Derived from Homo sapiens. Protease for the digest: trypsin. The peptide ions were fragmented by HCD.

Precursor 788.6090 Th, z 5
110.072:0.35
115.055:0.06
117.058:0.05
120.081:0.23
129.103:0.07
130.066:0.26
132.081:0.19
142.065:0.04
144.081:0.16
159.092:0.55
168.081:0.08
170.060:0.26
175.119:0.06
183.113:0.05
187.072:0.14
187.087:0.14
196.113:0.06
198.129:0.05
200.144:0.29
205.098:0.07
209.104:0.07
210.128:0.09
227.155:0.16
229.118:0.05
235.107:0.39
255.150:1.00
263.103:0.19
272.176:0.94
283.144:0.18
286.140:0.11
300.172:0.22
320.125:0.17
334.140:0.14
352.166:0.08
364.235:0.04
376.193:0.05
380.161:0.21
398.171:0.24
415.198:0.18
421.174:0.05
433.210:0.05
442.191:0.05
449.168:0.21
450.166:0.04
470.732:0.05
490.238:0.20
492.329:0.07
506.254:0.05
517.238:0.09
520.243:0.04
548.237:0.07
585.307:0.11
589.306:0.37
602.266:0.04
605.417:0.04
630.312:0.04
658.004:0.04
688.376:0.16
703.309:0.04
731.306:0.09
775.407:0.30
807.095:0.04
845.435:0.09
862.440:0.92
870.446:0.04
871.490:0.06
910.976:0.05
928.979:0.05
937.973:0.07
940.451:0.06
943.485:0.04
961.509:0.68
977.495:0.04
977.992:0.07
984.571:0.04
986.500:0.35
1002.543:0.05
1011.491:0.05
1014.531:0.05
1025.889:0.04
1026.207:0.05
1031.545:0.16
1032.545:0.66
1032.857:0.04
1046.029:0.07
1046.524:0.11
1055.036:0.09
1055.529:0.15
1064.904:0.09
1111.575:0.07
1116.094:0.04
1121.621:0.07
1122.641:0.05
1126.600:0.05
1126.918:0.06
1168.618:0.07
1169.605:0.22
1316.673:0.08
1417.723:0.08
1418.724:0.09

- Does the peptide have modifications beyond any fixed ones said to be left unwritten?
  No, none to report.

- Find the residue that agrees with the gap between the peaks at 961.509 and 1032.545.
  Taking the difference yields 71.036, in agreement with alanine (A), residue mass 71.037.

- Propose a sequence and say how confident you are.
  WLDFGEVSTQEALKLIHPTENITFHAVSSVVNNSR
Confidence in the match: very high

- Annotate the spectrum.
  110.072: immonium H
120.081: immonium F
159.092: immonium W
175.119: y1
187.072: int(GE)
205.098: int(FG)
209.104: int(HA)
229.118: int(LD)
235.107: int(DF-28)
263.103: int(DF)
272.176: a2
286.140: int(GEV)
300.172: b2
320.125: int(DFG)
334.140: int(FGE)
364.235: int(LIH)
376.193: y3
415.198: b3
433.210: int(LDFG)
442.191: int(PTEN)
449.168: int(DFGE)
490.238: y4
492.329: int(KLIH)
585.307: y11^2+
589.306: y5
658.004: y18^3+
688.376: y6
775.407: y7
862.440: y8
937.973: y17^2+
961.509: y9
977.495: y18-18^2+
977.992: y18-17^2+
986.500: y18^2+
1002.543: y27^3+
1014.531: y10-18
1031.545: y28^3+
1032.545: y10
1046.029: y19-18^2+
1046.524: y19-17^2+
1055.036: y19^2+
1055.529: y19^2+ iso1
1111.575: y20^2+
1126.600: y31^3+
1169.605: y11
1316.673: y12
1417.723: y13
1418.724: y13 iso1

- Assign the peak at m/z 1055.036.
  That's y19^2+ at m/z 1055.036, in other words the last 19 residues (HPTENITFHAVSSVVNNSR), charge 2+.

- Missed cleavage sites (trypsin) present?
  Yes; the enzyme missed 1, after K14.

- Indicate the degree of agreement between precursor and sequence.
  Calculation gives m/z 788.6065, hence an error of +3.1 ppm.